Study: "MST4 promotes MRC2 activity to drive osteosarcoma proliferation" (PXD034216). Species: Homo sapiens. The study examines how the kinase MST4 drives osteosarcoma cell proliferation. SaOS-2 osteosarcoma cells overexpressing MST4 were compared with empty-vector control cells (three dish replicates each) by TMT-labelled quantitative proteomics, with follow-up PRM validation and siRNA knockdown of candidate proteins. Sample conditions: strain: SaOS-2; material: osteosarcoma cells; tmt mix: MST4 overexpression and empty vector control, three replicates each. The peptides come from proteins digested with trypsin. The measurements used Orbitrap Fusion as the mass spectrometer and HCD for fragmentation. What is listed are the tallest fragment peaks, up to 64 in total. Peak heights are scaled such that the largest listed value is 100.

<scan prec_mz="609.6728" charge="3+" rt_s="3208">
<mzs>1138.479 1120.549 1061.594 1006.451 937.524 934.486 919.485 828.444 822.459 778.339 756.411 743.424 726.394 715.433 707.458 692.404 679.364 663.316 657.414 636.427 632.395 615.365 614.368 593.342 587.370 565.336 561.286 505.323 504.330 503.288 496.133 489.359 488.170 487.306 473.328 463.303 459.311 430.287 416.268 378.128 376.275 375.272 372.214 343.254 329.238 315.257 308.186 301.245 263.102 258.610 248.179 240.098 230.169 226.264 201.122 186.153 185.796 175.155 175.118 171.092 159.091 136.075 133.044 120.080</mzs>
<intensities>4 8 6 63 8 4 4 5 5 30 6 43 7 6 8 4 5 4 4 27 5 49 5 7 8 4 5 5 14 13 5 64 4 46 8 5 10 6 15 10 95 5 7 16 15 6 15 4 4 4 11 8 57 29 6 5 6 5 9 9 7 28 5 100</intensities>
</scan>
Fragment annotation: y1 +K[+229.1629] (376.28); y2 +L (489.36); y3 +F (636.43); y4 +A (707.46); y6 +DD (937.52); b1 +[+229.1629]-V (329.24); b2 +S (416.27); b3 +A (487.31); b4 +Q (615.37); b5 +Q (743.42); b8 +FDD (1120.55); b5-NH3 (726.39); a1 (301.25); a3 (459.31); a4 (587.37); a5 (715.43); internal-FD (263.10); internal-FDD (378.13); F immonium (120.08); intact tag (230.17)
Sequence: [+229.1629]-VSAQQFDDAFLK[+229.1629] (prob. 0.99)
PTMs: a TMT 6/10/11-plex tag on the N-terminus and a TMT 6/10/11-plex tag on K12
Elemental formula: C78[13C]8H133N17[15N]2O24
Monoisotopic mass: 1825.9980 Da
Error: -0.8 ppm
Protein match: GPI ethanolamine phosphate transferase 1 (PIGN, O95427)
Position in protein: 296-307